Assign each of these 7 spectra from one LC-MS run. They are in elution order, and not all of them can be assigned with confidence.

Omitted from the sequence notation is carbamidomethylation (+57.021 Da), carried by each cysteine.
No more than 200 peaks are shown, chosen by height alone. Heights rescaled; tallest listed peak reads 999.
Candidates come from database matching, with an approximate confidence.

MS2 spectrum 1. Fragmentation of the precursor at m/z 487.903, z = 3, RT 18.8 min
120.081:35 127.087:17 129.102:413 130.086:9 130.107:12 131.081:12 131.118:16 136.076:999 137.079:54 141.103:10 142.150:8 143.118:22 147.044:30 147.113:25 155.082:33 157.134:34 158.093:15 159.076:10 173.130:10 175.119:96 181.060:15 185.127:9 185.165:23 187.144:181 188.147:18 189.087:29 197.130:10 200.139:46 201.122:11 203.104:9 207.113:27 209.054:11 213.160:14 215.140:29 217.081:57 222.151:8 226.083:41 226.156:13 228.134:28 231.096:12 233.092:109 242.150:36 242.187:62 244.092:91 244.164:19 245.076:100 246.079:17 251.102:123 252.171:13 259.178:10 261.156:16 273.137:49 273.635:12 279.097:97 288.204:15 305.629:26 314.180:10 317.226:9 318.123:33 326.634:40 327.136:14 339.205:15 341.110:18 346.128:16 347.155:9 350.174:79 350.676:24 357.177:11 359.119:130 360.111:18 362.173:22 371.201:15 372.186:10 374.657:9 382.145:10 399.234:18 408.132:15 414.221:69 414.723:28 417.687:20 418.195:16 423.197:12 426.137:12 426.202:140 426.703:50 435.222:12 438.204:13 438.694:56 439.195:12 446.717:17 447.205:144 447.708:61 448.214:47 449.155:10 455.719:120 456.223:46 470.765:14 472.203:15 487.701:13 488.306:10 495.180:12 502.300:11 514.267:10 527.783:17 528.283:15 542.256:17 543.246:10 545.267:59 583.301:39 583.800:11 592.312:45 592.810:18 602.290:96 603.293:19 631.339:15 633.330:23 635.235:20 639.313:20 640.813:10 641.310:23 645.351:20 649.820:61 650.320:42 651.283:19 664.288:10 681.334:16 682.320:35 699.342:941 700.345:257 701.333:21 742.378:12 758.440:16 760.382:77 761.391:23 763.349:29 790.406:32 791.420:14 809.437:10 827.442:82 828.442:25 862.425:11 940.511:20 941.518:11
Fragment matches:
int PG-CO 127.087
immonium Y 136.076
immonium Y isotope 137.079
int PG 155.082
y1-NH3 158.093
y1 175.119
int SE-CO 189.087
int NL-CO 200.139
int SE 217.081
int EN-H2O 226.083
int KP 226.156
int NL 228.134
int LK 242.187
int EN 244.092
int DE 245.076
int DE isotope 246.079
a2 251.102
y5²⁺ 273.137
b2 279.097
int DEN-H2O 341.110
y7²⁺ 350.174
y7²⁺ isotope 350.676
int ENL 357.177
int DEN 359.119
y8²⁺ 414.221
y8²⁺ isotope 414.723
y9²⁺ 470.765
int DENL 472.203
y10²⁺ 527.783
y10²⁺ isotope 528.283
y5 545.267
y11-H2O²⁺ 583.301
y11-H2O²⁺ isotope 583.800
y11²⁺ 592.312
y11²⁺ isotope 592.810
y6 602.290
y6 isotope 603.293
y12-H2O²⁺ 640.813
y12-NH3²⁺ 641.310
y12²⁺ 649.820
y12²⁺ isotope 650.320
y7-H2O 681.334
y7-NH3 682.320
y7 699.342
y7 isotope 700.345
y8-H2O 809.437
y8 827.442
y8 isotope 828.442
y9 940.511
y9 isotope 941.518
Assignment: YDENLKPGPGSER - 0.99
Elemental formula: C62H96N18O23
Stretches of unproven order: P9-E12

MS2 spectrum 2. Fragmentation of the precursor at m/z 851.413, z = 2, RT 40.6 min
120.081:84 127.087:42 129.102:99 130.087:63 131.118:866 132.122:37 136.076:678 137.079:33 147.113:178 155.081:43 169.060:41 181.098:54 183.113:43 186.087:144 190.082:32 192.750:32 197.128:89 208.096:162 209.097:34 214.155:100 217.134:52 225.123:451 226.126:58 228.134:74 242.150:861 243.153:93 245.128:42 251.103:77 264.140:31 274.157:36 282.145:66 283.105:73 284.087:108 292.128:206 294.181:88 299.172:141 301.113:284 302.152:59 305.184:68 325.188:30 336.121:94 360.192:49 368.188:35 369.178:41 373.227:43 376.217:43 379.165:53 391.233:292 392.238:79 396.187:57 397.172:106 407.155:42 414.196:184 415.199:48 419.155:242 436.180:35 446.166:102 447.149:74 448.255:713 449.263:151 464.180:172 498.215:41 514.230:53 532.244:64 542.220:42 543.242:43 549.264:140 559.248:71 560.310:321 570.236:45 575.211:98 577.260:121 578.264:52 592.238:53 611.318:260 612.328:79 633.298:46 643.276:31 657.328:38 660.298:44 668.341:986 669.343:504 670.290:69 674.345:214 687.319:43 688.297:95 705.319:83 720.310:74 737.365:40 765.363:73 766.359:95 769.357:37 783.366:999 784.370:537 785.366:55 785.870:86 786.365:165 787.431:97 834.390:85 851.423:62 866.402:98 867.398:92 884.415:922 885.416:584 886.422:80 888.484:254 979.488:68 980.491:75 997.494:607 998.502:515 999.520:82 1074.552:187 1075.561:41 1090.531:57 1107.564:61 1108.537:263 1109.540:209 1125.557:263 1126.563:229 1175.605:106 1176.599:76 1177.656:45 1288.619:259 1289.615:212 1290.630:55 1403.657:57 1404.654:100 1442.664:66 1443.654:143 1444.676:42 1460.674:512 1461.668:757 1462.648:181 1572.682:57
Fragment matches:
immonium F 120.081
int GP-CO 127.087
y1-H2O 129.102
y1-NH3 130.087
immonium Y 136.076
immonium Y isotope 137.079
y1 147.113
int GP 155.081
int QG 186.087
a2 214.155
int PF-CO 217.134
b2-NH3 225.123
b2-NH3 isotope 226.126
b2 242.150
b2 isotope 243.153
int PF 245.128
b3-NH3 282.145
int YQ 292.128
y2 294.181
b3 299.172
int QGD 301.113
int GPF 302.152
int GDY 336.121
y3 391.233
y3 isotope 392.238
b4-H2O 396.187
b4-NH3 397.172
int DYQ 407.155
b4 414.196
b4 isotope 415.199
y4 448.255
int QGDY 464.180
a5 549.264
b5-H2O 559.248
b5 577.260
b5 isotope 578.264
y5 611.318
y6 668.341
y6 isotope 669.343
b6-NH3 688.297
b6 705.319
y7 783.366
y7 isotope 784.370
y8-H2O 866.402
y8-H2O isotope 867.398
y8 884.415
y8 isotope 885.416
y8 2nd isotope 886.422
y9-H2O 979.488
y9-H2O isotope 980.491
y9 997.494
y9 isotope 998.502
y10-NH3 1108.537
y10-NH3 isotope 1109.540
y10 1125.557
y10 isotope 1126.563
y11 1288.619
y11 isotope 1289.615
y12 1403.657
y13-H2O 1442.664
y13-NH3 1443.654
y13 1460.674
y13 isotope 1461.668
Assignment: LQGDYQLTN(+0.98)GYGPFK - 0.99
Elemental formula: C78H112N18O25
Protein match: Probable glucan 1,3-beta-glucosidase A (OLEA9_A051307, A0A8S0TCS7)
Species: Olea europaea
Stretches of unproven order: L1-Q2

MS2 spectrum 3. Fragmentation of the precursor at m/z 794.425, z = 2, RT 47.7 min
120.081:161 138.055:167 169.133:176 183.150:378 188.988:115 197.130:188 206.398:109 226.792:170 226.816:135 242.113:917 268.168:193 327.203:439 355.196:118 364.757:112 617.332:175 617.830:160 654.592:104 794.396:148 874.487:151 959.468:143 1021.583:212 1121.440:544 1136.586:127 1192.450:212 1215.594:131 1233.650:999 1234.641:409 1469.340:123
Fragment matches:
immonium F 120.081
b3 242.113
a4 327.203
b4 355.196
y11²⁺ 617.332
y11²⁺ isotope 617.830
y8 874.487
y9 1021.583
y10 1136.586
y11 1233.650
Assignment: SGPLPDFSGLTQLQK - 0.90
Elemental formula: C71H114N18O23
Protein match: non-specific serine/threonine protein kinase (OLEA9_A007915, A0A8S0V4D3)
Species: Olea europaea
Stretches of unproven order: S1-P3, S8-K15

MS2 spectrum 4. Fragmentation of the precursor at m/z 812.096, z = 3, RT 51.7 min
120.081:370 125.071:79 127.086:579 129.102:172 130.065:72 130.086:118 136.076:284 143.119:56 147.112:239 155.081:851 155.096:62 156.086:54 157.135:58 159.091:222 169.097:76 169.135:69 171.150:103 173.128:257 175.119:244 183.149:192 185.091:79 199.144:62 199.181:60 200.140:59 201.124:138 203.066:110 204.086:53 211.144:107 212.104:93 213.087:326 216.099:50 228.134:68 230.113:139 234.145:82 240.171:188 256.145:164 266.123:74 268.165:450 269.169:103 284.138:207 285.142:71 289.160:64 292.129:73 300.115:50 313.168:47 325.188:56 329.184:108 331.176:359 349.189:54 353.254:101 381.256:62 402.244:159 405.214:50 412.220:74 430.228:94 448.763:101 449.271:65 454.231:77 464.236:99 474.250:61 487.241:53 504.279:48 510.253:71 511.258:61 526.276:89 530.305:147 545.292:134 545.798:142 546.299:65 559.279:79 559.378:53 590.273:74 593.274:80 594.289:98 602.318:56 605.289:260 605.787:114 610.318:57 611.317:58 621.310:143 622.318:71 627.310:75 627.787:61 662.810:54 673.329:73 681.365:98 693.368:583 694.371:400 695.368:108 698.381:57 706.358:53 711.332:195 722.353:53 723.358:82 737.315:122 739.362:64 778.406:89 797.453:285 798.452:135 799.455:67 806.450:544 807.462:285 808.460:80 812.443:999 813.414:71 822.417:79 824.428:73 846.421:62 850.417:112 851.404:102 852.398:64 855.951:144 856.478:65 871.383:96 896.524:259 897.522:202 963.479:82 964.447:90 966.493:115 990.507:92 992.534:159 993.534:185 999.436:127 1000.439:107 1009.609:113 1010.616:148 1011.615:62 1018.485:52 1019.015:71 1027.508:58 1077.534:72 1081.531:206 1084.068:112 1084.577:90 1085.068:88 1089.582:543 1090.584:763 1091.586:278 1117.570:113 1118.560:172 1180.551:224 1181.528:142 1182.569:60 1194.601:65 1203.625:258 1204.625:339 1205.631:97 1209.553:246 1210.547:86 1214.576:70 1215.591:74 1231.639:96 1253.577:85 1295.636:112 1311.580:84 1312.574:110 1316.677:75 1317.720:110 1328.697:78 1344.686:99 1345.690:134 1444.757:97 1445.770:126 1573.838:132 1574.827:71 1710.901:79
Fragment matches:
a2 127.086
immonium Y 136.076
b2 155.081
b2 isotope 156.086
immonium W 159.091
y1 175.119
a3 240.171
b3 268.165
b3 isotope 269.169
y2 289.160
int INP 325.188
y3 402.244
int IYQ 405.214
y4 530.305
y8²⁺ 545.292
y8²⁺ isotope 545.798
y8²⁺ 2nd isotope 546.299
b10²⁺ 559.279
y9²⁺ 602.318
y5 693.368
y5 isotope 694.371
y5 2nd isotope 695.368
y12-NH3²⁺ 778.406
y6 806.450
y7 992.534
y7 isotope 993.534
y8 1089.582
y8 isotope 1090.584
y8 2nd isotope 1091.586
b10 1117.570
y9 1203.625
y9 isotope 1204.625
y9 2nd isotope 1205.631
b12 1344.686
b12 isotope 1345.690
y11 1444.757
y11 isotope 1445.770
Assignment: GPIIDEVHQQINPWIYQINR picked at isotope +1 - 0.55; alternatively GPIIDEVHQQIN(+0.98)PWIYQINR - 0.20; alternatively GPIIDEVHQ(+0.98)QINPWIYQINR - 0.05; alternatively GPIIDEVHQQ(+0.98)INPWIYQINR - 0.05
Protein match: Alpha-mannosidase (OLEA9_A112266, A0A8S0RG03)
Species: Olea europaea

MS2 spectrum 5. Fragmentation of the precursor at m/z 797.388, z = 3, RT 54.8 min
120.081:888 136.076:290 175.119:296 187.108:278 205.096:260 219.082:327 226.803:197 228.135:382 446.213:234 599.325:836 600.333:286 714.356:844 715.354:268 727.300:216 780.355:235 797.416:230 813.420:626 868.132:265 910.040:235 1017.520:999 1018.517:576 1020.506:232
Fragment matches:
immonium F 120.081
y1 175.119
int GF 205.096
b2 219.082
int VQ 228.135
b4 446.213
y6 599.325
y6 isotope 600.333
y7 714.356
y7 isotope 715.354
y8 813.420
y10 1017.520
y10 isotope 1018.517
Assignment: SMVQVNNDVLCLGFVDGGVNPR - 0.90
Elemental formula: C101H164N30O33S2
Protein match: Basic 7S globulin-like (OLEA9_A000462, A0A8S0VLB5)
Species: Olea europaea
Stretches of unproven order: S1-M2, V3-Q4, V5-L12, G13-F14, G17-P21

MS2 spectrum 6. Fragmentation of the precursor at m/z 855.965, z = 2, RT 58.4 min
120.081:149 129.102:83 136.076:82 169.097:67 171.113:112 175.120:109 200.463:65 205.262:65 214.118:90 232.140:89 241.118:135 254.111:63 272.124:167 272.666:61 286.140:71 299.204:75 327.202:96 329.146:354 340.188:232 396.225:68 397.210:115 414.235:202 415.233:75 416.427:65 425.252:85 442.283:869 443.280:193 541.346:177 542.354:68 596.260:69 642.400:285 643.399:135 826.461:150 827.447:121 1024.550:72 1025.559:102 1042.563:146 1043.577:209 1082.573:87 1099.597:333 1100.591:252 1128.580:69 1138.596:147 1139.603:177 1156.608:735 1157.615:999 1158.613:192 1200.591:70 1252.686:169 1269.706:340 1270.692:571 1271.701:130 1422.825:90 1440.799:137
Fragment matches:
int GL 171.113
y1 175.120
int GVG 214.118
y2 232.140
b3-H2O 254.111
b3 272.124
int GVGL 327.202
b4 329.146
y4-NH3 425.252
y4 442.283
y5 541.346
y5 isotope 542.354
y6 642.400
y6 isotope 643.399
y7-H2O 826.461
y7-NH3 827.447
y9-H2O 1024.550
y9-NH3 1025.559
y9 1042.563
y10-NH3 1082.573
y10 1099.597
y10 isotope 1100.591
y11-H2O 1138.596
y11-NH3 1139.603
y11 1156.608
y11 isotope 1157.615
y11 2nd isotope 1158.613
y12-NH3 1252.686
y12 1269.706
Assignment: DGVGLLGGPTW(+15.99)TVPLGR - 0.65; alternatively DGVGLLGGP(+15.99)TWTVPLGR - 0.05
Positional isomers that this scan does not fully resolve.

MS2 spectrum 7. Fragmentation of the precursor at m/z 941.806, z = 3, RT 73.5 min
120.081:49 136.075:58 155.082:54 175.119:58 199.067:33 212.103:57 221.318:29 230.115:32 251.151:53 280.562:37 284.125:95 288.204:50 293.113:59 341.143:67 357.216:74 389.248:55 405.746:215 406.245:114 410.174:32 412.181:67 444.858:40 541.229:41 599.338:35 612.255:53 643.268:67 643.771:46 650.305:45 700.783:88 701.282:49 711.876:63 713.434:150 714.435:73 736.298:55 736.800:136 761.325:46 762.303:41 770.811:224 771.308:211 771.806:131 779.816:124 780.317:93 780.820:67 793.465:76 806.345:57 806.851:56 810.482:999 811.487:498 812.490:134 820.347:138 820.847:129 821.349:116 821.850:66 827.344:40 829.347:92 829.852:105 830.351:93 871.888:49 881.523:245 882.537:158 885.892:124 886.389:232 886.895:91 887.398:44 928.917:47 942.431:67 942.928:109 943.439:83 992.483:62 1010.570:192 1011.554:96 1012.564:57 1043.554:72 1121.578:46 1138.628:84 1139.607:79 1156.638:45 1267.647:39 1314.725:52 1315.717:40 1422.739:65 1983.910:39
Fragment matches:
int GP 155.082
y1 175.119
int PN 212.103
int PGE 284.125
y2 288.204
y6²⁺ 357.216
y3 389.248
y7²⁺ 405.746
y7²⁺ isotope 406.245
int PGEQ 412.181
int PGEQE 541.229
y6 713.434
y6 isotope 714.435
y7-NH3 793.465
y7 810.482
y7 isotope 811.487
y7 2nd isotope 812.490
y8 881.523
y9 1010.570
y10-NH3 1121.578
y10 1138.628
y11 1267.647
Assignment: QGCDASVLLVGSASGPGEQEAPPNLTLR - 0.90
Elemental formula: C118H195N35O43S
Protein match: Peroxidase (OLEA9_A080479, A0A8S0PG50)
Species: Olea europaea
Stretches of unproven order: Q1-G17, P23-L25

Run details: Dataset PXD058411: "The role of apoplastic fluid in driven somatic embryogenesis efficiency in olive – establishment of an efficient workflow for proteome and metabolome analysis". The biological source of the sample is Olea europaea subsp. europaea. The study develops a workflow to analyse proteins and metabolites secreted by olive embryogenic cultures into their liquid conditioned medium, to explore factors affecting somatic embryogenesis competence. Secreted proteins were concentrated by lyophilization, precipitated, and identified by LC-MS/MS, while metabolites were profiled by NMR against fresh control medium. Sample conditions: strain: cultivar Galega vulgar, embryogenic line; material: conditioned culture medium (secretome). Digestion protease: trypsin. Source instrument: Orbitrap Exploris 240.